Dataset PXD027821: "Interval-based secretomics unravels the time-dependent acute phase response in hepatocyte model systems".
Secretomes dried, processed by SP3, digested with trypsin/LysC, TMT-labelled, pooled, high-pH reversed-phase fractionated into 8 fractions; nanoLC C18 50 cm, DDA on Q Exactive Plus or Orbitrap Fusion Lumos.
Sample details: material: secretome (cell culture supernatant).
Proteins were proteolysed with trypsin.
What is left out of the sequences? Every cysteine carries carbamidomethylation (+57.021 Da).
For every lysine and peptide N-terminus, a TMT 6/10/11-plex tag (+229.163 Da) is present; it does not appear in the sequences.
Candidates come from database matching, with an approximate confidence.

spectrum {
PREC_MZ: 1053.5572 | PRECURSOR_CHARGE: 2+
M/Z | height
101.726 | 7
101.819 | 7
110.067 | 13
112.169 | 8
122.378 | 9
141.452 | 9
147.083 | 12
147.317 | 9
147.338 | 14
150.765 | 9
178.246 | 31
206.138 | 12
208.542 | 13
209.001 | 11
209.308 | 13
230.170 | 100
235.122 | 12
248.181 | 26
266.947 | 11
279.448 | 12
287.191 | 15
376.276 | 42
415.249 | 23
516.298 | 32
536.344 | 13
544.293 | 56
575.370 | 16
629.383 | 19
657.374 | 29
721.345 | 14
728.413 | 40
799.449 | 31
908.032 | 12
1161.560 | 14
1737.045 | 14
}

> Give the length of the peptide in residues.
A total of 15 residues.

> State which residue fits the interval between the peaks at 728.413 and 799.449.
The residue mass of alanine (A) is 71.037, which matches the gap of 71.036.

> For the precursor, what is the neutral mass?
M = (m/z − 1.00728) × 2 = 2105.100 Da.

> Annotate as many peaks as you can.
376.276 y1 +K, 575.370 y3 +AQ, 287.191 b1 +G, 415.249 b2 +Q, 544.293 b3 +E, 657.374 b4 +L, 728.413 b5 +A, 799.449 b6 +A, 1161.560 b9 +MAC, 516.298 a3, 629.383 a4, 230.170 whole tag

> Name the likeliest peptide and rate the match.
GQELAAMACELQAQK
Probability: 0.99

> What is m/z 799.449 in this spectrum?
m/z 799.449 is b6: the first 6 residues (GQELAA), charge 1+.